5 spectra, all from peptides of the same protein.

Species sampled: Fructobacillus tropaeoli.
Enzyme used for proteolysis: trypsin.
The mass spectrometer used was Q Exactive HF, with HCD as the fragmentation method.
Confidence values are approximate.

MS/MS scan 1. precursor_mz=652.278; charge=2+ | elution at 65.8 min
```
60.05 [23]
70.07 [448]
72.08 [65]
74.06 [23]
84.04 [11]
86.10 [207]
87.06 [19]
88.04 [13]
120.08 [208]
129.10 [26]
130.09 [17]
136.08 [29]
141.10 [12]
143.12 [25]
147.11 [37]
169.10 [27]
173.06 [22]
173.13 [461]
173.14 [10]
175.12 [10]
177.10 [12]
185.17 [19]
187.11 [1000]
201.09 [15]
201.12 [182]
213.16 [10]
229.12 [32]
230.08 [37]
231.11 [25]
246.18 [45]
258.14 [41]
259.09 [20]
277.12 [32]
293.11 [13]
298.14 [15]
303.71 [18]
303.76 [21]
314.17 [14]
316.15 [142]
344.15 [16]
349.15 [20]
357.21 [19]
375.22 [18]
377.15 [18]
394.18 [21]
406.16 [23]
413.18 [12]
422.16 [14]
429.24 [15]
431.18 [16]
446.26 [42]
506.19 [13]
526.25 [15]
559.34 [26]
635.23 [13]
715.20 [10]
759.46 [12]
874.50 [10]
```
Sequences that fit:
1. DGGFEEYFTAPA (confidence 0.99)
Interpreted peaks: 70.07 Imm-P; 74.06 Imm-T; 84.04 Imm-E-H2O; 88.04 a1; 120.08 Imm-F; 136.08 Imm-Y; 169.10 y2-H2O; 173.06 b2; 187.11 y2; 230.08 b3; 258.14 y3; 259.09 internal EE; 277.12 internal FE; 293.11 internal EY; 349.15 a4; 377.15 b4; 406.16 internal FEE; 506.19 b5; 635.23 b6

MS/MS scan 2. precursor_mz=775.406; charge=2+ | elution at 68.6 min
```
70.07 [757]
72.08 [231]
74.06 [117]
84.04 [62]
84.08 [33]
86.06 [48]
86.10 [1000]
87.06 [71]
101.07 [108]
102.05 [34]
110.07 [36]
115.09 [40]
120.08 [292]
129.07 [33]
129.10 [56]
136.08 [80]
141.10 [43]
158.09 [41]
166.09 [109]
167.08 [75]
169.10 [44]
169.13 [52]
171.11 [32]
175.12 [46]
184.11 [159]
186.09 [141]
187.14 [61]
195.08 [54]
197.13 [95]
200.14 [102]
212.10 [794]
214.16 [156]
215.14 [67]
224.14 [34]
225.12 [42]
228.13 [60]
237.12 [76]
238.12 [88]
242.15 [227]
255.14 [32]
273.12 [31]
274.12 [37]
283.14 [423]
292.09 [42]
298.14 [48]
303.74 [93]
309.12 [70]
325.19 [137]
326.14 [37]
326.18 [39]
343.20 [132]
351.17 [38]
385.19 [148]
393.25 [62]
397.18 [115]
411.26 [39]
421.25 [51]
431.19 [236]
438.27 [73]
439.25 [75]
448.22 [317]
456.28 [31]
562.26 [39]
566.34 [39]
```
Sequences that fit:
1. QLTIQGSFINPNAF (confidence 0.99)
Interpreted peaks: 70.07 Imm-P; 74.06 Imm-T; 84.04 Imm-Q-NH3; 86.10 Imm-L/I; 87.06 Imm-N; 101.07 a1; 120.08 Imm-F; 158.09 internal QG-CO; 166.09 y1; 184.11 internal NP-CO; 186.09 internal QG; 187.14 internal LT-CO; 197.13 internal LT-H2O; 200.14 internal IN-CO; 212.10 internal NP; 214.16 a2; 215.14 internal LT; 224.14 b2-H2O; 225.12 b2-NH3; 228.13 internal IN; 237.12 y2; 242.15 b2; 273.12 internal QGS; 283.14 internal PNA; 325.19 b3-H2O; 343.20 b3; 351.17 y3; 397.18 internal NPNA; 431.19 y4-NH3; 438.27 b4-H2O; 439.25 b4-NH3; 448.22 y4; 456.28 b4; 562.26 y5

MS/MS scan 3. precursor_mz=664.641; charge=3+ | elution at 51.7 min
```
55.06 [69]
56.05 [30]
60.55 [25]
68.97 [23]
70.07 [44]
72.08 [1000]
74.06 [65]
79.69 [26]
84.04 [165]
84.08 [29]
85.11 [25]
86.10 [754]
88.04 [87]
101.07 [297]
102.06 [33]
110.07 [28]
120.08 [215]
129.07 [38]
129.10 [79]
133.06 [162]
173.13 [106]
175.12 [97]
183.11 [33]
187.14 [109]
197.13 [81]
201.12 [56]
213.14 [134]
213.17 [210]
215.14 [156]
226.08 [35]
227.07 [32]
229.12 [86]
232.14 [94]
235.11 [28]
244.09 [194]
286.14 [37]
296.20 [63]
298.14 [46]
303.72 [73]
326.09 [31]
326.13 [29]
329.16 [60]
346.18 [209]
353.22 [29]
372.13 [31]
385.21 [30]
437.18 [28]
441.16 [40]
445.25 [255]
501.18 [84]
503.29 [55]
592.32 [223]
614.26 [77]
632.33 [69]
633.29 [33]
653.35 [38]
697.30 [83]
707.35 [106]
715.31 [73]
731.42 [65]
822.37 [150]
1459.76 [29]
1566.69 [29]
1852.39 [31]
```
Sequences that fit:
1. M(ox)SHELTLDQVDDFVNGR (confidence 0.98)
Interpreted peaks: 72.08 Imm-V; 74.06 Imm-T; 84.04 Imm-E-H2O; 86.10 Imm-L/I; 88.04 Imm-D; 101.07 Imm-Q; 102.06 Imm-E; 110.07 Imm-H; 120.08 Imm-F; 175.12 y1; 187.14 internal LT-CO; 197.13 internal LT-H2O; 201.12 internal LD-CO; 215.14 internal LT; 229.12 internal LD; 232.14 y2; 244.09 internal DQ; 329.16 y3-NH3; 346.18 y3; 372.13 b3; 445.25 y4; 501.18 b4; 592.32 y5; 614.26 b5; 697.30 b6-H2O; 707.35 y6; 715.31 b6; 822.37 y7

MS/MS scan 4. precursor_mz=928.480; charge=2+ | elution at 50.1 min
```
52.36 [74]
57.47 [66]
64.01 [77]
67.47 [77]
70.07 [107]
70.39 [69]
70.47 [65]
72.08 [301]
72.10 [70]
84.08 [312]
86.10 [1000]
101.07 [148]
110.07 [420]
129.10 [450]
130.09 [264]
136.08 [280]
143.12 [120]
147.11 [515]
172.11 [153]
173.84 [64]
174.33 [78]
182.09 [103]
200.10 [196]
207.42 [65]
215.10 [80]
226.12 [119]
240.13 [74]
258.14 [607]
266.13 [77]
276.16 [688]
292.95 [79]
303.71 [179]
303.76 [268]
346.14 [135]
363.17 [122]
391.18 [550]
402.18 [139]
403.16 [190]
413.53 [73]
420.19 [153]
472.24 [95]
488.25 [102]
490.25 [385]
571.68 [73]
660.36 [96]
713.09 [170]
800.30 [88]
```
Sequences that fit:
1. QAYGIHQVDLAGIVDEK (confidence 0.99)
Interpreted peaks: 72.08 Imm-V; 84.08 Imm-K-NH3; 86.10 Imm-L/I; 101.07 a1; 110.07 Imm-H; 129.10 y1-H2O; 130.09 y1-NH3; 136.08 Imm-Y; 147.11 y1; 172.11 a2; 182.09 b2-H2O; 200.10 b2; 215.10 internal VD; 258.14 y2-H2O; 266.13 internal HQ; 276.16 y2; 346.14 b3-NH3; 363.17 b3; 391.18 y3; 402.18 b4-H2O; 403.16 b4-NH3; 420.19 b4; 472.24 y4-H2O; 490.25 y4; 660.36 y6

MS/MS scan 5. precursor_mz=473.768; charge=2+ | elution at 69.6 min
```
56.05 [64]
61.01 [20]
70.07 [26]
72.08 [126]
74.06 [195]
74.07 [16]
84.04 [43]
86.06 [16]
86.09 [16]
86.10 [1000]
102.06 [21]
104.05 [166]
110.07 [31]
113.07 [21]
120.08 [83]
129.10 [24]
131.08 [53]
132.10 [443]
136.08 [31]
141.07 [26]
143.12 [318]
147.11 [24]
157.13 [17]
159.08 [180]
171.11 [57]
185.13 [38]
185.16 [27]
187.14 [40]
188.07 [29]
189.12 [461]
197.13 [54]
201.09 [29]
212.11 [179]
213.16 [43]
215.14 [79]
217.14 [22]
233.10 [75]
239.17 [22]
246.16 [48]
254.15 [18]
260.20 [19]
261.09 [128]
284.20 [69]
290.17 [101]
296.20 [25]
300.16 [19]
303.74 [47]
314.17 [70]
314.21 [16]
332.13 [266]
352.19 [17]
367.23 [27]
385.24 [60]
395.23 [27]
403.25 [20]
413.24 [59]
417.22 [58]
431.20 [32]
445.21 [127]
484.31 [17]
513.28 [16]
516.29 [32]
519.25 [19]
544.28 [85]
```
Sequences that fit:
1. MEALVLTGL (confidence 0.99)
Interpreted peaks: 72.08 Imm-V; 74.06 Imm-T; 84.04 Imm-E-H2O; 86.10 Imm-L/I; 102.06 Imm-E; 104.05 Imm-M; 131.08 internal TG-CO; 132.10 y1; 141.07 internal TG-H2O; 157.13 internal AL-CO; 159.08 internal TG; 171.11 y2-H2O; 185.13 internal AL; 185.16 internal LV-CO; 187.14 internal LT-CO; 189.12 y2; 197.13 internal LT-H2O; 201.09 internal EA; 213.16 internal LV; 215.14 internal LT; 233.10 a2; 261.09 b2; 284.20 internal ALV; 290.17 y3; 296.20 internal VLT-H2O; 314.17 internal EAL; 314.21 internal VLT; 332.13 b3; 385.24 y4-H2O; 403.25 y4; 413.24 internal EALV; 417.22 a4; 445.21 b4; 484.31 y5-H2O; 516.29 a5; 544.28 b5

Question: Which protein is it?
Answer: Threonine dehydrogenase or Mannitol dehydrogenase (Mdh) (FTRO_0013510, A0A3F3GZ18).

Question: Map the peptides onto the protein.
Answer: MEALVLTGL (1-9), DGGFEEYFTAPA (116-127), QAYGIHQVDLAGIVDEK (183-199), QLTIQGSFINPNAF (275-288), MSHELTLDQVDDFVNGR (306-322).

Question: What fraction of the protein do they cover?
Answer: 69 of 338 residues, which is 20%.